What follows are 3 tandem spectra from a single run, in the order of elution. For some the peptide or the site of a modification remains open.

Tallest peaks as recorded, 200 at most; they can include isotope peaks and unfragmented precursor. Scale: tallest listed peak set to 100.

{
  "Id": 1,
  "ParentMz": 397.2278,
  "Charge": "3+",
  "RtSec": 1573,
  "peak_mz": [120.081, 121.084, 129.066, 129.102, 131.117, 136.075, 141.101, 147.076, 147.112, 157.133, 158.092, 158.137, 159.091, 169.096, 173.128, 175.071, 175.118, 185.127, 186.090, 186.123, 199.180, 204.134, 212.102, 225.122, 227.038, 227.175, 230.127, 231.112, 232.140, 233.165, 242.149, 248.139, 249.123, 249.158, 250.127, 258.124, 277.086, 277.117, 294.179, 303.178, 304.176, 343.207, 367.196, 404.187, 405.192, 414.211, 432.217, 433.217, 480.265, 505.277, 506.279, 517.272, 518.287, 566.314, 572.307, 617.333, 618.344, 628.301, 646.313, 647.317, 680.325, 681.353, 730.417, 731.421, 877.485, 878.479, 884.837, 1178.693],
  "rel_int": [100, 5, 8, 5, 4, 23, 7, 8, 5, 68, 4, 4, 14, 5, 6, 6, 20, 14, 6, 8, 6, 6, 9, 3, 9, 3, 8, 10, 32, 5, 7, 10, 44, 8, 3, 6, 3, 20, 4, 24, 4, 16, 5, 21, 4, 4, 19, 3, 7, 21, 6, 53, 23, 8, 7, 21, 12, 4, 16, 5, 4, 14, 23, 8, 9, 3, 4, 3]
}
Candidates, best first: {"ALQFLK(+57.02)EQR": "75%"}
Precursor neutral mass: 1188.662 Da
Assigned peaks: 175.118 y1, 303.178 y2, 432.217 y3, 617.333 y4, 730.417 y5, 877.485 y6, 185.127 b2, 158.092 y1-17, 414.211 y3-18, 157.133 a2, 120.081 immonium F, 121.084 immonium F 13C, 158.137 a2 13C, 433.217 y3 13C, 731.421 y5 13C

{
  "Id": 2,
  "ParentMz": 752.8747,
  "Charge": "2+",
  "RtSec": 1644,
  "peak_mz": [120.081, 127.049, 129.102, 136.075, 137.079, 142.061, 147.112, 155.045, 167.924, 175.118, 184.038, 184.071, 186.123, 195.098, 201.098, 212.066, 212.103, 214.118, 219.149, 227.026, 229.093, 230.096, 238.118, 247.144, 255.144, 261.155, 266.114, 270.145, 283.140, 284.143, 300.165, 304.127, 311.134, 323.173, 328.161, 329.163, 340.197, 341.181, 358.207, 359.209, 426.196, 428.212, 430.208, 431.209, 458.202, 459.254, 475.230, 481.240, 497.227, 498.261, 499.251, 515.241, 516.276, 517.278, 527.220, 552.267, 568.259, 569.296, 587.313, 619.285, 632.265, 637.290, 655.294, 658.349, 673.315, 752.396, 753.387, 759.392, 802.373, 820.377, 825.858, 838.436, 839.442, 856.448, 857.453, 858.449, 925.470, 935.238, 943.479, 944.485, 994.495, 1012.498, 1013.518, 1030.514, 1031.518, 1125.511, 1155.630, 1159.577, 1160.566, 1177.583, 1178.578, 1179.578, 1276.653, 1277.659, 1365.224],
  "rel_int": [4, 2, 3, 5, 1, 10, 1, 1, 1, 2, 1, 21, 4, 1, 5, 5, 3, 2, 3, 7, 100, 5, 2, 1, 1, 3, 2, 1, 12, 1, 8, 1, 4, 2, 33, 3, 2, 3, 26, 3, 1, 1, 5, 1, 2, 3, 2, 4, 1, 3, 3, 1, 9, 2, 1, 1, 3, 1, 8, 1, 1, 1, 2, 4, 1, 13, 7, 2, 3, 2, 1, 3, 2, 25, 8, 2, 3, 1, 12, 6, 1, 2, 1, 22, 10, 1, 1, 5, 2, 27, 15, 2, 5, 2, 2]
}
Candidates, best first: {"(+57.02)-GNVFSSPTAAGTPNK": "65%"}
Precursor neutral mass: 1503.735 Da
Assigned peaks: 147.112 y1, 261.155 y2, 358.207 y3, 459.254 y4, 516.276 y5, 587.313 y6, 658.349 y7, 759.392 y8, 856.448 y9, 943.479 y10, 1030.514 y11, 1177.583 y12, 1276.653 y13, 229.093 b2, 328.161 b3, 475.230 b4, 129.102 y1-18, 340.197 y3-18, 341.181 y3-17, 498.261 y5-18, 499.251 y5-17, 838.436 y9-18, 925.470 y10-18, 1012.498 y11-18, 1159.577 y12-18, 1160.566 y12-17, 212.066 b2-17, 311.134 b3-17, 458.202 b4-17, 632.265 b6-17, 201.098 a2, 300.165 a3, 186.123 internal-NV-28, 212.103 internal-PN, 214.118 internal-NV, 219.149 internal-VF-28, 247.144 internal-VF, 270.145 internal-PTA, 120.081 immonium F, 230.096 b2 13C, 329.163 b3 13C, 359.209 y3 13C, 517.278 y5 13C, 839.442 y9-18 13C, 857.453 y9 13C, 858.449 y9 13C2, 944.485 y10 13C, 1031.518 y11 13C, 1178.578 y12 13C, 1179.578 y12 13C2, 1277.659 y13 13C

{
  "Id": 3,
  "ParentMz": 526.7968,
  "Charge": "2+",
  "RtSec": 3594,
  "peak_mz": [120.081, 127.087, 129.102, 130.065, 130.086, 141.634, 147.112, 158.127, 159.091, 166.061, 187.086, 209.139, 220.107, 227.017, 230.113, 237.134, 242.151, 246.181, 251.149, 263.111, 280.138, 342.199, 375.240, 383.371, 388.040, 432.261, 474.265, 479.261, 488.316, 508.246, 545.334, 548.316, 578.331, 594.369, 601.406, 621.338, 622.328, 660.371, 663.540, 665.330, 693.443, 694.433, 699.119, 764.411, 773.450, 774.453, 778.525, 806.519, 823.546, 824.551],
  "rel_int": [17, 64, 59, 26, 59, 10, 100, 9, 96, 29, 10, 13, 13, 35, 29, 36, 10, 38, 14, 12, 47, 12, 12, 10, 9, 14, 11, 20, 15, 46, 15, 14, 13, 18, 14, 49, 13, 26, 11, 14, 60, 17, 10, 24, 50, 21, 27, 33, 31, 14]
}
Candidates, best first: {"(+43.01)-VHLDLWVK": "90%"}
Calculated monoisotopic mass: 1051.5815 Da
Precursor error: -2.3 ppm
Taxon: Homo sapiens
Precursor neutral mass: 1051.579 Da
Assigned peaks: 147.112 y1, 246.181 y2, 432.261 y3, 545.334 y4, 660.371 y5, 773.450 y6, 280.138 b2, 508.246 b4, 621.338 b5, 129.102 y1-18, 130.086 y1-17, 251.149 internal-HL, 342.199 internal-LDL, 479.261 internal-HLDL, 159.091 immonium W, 774.453 y6 13C

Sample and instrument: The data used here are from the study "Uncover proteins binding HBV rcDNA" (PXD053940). organism=Homo sapiens. The sample: strain: HepG2-NTCP-K7; material: cell extract; time: 5 min; extract: streptavidin bead pull-down, urea elution. Enzymatic digestion was performed using trypsin. Instrument: Orbitrap Exploris 480, HCD.